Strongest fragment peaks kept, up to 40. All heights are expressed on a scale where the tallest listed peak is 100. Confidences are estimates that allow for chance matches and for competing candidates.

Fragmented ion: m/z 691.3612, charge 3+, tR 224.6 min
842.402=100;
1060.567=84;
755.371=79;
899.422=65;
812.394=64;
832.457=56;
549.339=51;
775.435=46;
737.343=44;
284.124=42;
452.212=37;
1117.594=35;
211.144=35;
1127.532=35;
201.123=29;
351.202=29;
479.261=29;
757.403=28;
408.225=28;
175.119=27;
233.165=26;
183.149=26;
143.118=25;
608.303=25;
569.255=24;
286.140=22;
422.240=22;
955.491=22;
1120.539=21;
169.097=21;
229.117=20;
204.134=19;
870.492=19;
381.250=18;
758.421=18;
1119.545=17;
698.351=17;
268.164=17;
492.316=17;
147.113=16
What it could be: {"[Carbamidomethyl]-IPIPAPADLGDLSGFEAGFK": 0.65}
Peak assignments: 143.118 -> a1+, 147.113 -> y1+, 268.164 -> b2+, 284.124 -> PAD internal, 286.140 -> DLG internal, 351.202 -> y3+, 381.250 -> b3+, 422.240 -> y4+, 452.212 -> PAPAD internal, 549.339 -> b5+, 569.255 -> PADLGD internal, 698.351 -> y6+, 755.371 -> y7+, 832.457 -> b8+, 842.402 -> y8+, 955.491 -> y9+, 1117.594 -> b11+, 1127.532 -> y11+

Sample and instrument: Sample details: organism: Synechococcus; treatment: uninfected. Enzyme used for proteolysis: trypsin. MS2 spectra: HCD, acquired on Q Exactive.